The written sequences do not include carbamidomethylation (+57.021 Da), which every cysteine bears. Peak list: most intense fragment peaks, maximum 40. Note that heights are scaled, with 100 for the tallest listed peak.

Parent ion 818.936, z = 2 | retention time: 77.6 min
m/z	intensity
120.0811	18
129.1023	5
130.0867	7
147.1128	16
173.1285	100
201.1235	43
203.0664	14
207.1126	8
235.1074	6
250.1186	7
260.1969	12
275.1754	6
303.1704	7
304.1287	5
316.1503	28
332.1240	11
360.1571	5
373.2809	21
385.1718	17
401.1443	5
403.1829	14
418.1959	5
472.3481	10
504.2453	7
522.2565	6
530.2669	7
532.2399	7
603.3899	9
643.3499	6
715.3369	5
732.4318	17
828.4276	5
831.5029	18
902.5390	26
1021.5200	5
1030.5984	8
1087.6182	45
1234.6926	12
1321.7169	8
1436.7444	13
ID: SIDSFGQAVEMVLIK, confident
PTMs: none
Chemical formula: C73H121N17O23S
Monoisotopic mass: 1635.8542 Da
Explained intensity: 85%
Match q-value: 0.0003
Source protein: Very long-chain specific acyl-CoA dehydrogenase, mitochondrial (PSYICH_LOCUS4411, A0A9P0CMP5)
Residues: 515-529
Neutral mass: 1635.857 Da
Order not fixed by the main ion series: S1-I2
Annotation:
ion	m/z
y(1)	147.1128
y(2)	260.1969
y(3)	373.2809
y(4)	472.3481
y(5)	603.3899
y(6)	732.4318
y(7)	831.5029
y(8)	902.5390
y(9)	1030.5984
y(10)	1087.6182
y(11)	1234.6926
y(12)	1321.7169
y(13)	1436.7444
b(2)	201.1235
b(3)	316.1503
b(4)	403.1829
y(1)-H2O	129.1023
y(1)-NH3	130.0867
b(4)-H2O	385.1718
b(5)-H2O	532.2399
a(2)	173.1285
DS internal	203.0664
SF-CO internal	207.1126
SF internal	235.1074
VEM internal	360.1571
Imm-F	120.0811

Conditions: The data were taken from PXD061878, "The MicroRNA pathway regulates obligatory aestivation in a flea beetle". The sample was prepared from Psylliodes chrysocephalus. Experimental condition: material: whole body, adult females (pool of 4). Proteins were cut into peptides with trypsin. Fragmentation was carried out by HCD, with Q Exactive as the instrument.